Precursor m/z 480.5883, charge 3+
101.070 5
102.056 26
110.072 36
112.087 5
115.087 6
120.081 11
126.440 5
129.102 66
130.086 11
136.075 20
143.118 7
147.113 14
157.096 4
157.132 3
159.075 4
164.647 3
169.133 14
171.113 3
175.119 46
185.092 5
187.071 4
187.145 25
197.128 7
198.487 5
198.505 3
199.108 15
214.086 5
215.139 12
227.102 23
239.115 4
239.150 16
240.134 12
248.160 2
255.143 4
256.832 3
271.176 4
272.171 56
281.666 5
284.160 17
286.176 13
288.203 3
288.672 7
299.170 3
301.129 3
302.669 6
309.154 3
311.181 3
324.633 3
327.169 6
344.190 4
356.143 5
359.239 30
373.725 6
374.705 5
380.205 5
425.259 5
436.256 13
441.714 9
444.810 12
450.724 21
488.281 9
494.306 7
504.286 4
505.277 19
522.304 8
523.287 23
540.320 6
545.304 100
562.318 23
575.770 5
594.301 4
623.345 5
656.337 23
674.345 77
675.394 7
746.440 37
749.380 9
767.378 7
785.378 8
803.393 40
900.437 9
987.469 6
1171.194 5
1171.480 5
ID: QKPVSPEEGEALR
Certainty: 99%
Modifications: none
Formula: C61H102N18O22
Theoretical neutral mass: 1438.7416 Da
Mass error: +1.0 ppm
Explained intensity: 55%
Cleavages seen: 10 of 12
Peptide ends: one end was not made by the enzyme
Residues the ladder does not order: K2-V4
Interpreted peaks:
  175.119 y(1)
  288.203 y(2)
  359.239 y(3)
  488.281 y(4)
  545.304 y(5)
  674.345 y(6)
  803.393 y(7)
  900.437 y(8)
  450.724 y(8)++
  987.469 y(9)
  656.337 y(12)++
  540.320 b(5)
  271.176 y(2)-NH3
  785.378 y(7)-H2O
  441.714 y(8)-H2O++
  239.150 b(2)-H2O
  240.134 b(2)-NH3
  120.081 b(2)-H2O++
  436.256 b(4)-NH3
  522.304 b(5)-H2O
  523.287 b(5)-NH3
  749.380 b(7)-NH3
  374.705 b(7)-H2O++
  101.070 a(1)
  157.096 internal SP-CO
  159.075 internal EG-CO
  169.133 internal PV-CO
  185.092 internal SP
  187.071 internal EG
  197.128 internal PV
  199.108 internal PE-CO
  227.102 internal PE
  284.160 internal PVS
  356.143 internal PEE
  102.056 Imm-E
  112.087 Imm-R-NH3

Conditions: The sample comes from Sordaria macrospora. Sample details: strain: R19027 (wild type); genotype: wild type; genome: PRJNA391581; material: mycelium; time: 7 days; medium: BMM liquid medium; method: trypsin digestion, pH 8. The digest was prepared with trypsin.